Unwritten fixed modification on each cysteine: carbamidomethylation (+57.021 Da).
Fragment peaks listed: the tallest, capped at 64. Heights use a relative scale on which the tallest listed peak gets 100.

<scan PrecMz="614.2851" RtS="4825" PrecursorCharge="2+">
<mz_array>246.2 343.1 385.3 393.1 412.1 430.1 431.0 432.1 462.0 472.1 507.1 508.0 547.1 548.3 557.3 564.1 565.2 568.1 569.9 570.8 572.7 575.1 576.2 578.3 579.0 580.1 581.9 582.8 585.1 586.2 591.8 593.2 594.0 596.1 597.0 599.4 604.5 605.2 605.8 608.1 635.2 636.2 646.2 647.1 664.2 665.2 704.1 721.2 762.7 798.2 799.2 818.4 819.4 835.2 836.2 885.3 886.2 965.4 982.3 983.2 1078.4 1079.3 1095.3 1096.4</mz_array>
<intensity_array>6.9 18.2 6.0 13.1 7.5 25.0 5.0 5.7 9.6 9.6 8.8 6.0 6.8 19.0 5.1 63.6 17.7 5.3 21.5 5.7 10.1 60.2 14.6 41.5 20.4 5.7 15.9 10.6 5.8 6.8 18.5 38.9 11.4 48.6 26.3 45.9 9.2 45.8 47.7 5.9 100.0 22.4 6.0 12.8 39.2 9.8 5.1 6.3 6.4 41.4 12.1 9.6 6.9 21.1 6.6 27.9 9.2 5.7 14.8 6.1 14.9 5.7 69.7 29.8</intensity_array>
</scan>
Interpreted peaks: 246.2 y2+, 343.1 b3+, 393.1 y3+, 412.1 b4-H2O+, 430.1 b4+, 431.0 b4+ isotope, 507.1 y4+, 547.1 y5-NH3+, 564.1 y5+, 565.2 y5+ isotope, 575.1 b5-H2O+, 593.2 b5+, 594.0 b5+ isotope, 605.2 precursor-H2O++, 635.2 y6+, 636.2 y6+ isotope, 646.2 b6-H2O+, 647.1 b6-NH3+, 664.2 b6+, 665.2 b6+ isotope, 704.1 b7-NH3+, 721.2 b7+, 798.2 y7+, 799.2 y7+ isotope, 835.2 b8+, 836.2 b8+ isotope, 885.3 y8+, 886.2 y8+ isotope, 965.4 b9-NH3+, 982.3 b9+, 983.2 b9+ isotope, 1078.4 b10-NH3+, 1079.3 b10-NH3+ isotope, 1095.3 b10+
Proposed sequence: NDLSYAGNFLN - very strong
Elemental formula: C54H78N14O19
Theoretical neutral mass: 1226.5568 Da
Explained intensity: 61%
Source protein: Citrate synthase (gltA, P0ABH7)
Protein positions: 190-200
Taxon: Escherichia coli
Neutral mass: 1226.556 Da
Stretches of unproven order: N1-L3

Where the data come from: Taxon: Escherichia coli. Sample conditions: method: C18 nanoLC, Orbitrap Fusion Lumos, positive mode, DDA CID. Proteins were digested with trypsin. MS/MS fragmentation: CID. Expect fragment mass errors of up to 0.5 m/z.